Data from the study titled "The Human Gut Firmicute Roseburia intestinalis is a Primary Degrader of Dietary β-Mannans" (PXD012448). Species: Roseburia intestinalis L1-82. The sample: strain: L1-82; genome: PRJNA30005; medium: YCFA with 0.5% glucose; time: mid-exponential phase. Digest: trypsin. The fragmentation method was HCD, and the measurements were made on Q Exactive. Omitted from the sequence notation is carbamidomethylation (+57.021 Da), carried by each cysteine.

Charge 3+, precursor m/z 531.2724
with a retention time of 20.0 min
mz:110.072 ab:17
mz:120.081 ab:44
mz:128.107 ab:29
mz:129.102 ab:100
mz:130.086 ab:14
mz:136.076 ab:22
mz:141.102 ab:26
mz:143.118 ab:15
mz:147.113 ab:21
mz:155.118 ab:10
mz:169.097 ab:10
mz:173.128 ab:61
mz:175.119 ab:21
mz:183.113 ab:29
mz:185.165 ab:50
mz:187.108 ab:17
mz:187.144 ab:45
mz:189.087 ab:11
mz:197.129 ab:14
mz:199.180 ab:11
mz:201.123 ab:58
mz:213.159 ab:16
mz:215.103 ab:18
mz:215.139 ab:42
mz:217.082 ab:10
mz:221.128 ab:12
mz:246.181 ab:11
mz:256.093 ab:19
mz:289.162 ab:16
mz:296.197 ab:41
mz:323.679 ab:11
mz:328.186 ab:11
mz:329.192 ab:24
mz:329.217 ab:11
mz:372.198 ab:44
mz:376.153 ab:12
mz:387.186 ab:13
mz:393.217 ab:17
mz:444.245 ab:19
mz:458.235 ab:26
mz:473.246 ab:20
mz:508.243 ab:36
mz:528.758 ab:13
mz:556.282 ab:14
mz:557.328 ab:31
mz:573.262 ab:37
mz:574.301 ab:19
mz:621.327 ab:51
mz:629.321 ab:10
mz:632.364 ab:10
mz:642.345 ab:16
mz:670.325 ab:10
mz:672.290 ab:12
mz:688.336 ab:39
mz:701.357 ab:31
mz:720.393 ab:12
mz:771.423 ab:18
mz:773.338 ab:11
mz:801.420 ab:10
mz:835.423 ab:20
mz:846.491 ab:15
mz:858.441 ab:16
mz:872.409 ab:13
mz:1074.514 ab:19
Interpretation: VTKDNAQDVLDM(+15.99)VK (0.99)
Chemical formula: C66H114N18O25S
Precursor error: +1.9 ppm
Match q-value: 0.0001
Measured neutral mass: 1590.795 Da
Order not shown by the fragments: V1-T2, N5-A6
Matched peaks: 129.102 y1-H2O, 130.086 y1-NH3, 147.113 y1, 173.128 a2, 183.113 b2-H2O, 201.123 b2, 246.181 y2, 328.186 int(DVL), 329.217 b3, 376.153 int(LDM(+15.99)), 393.217 y3, 444.245 b4, 508.243 y4, 557.328 y5-CH4SO, 621.327 y5, 629.321 b6, 720.393 y6, 771.423 y7-CH4SO, 835.423 y7, 872.409 b8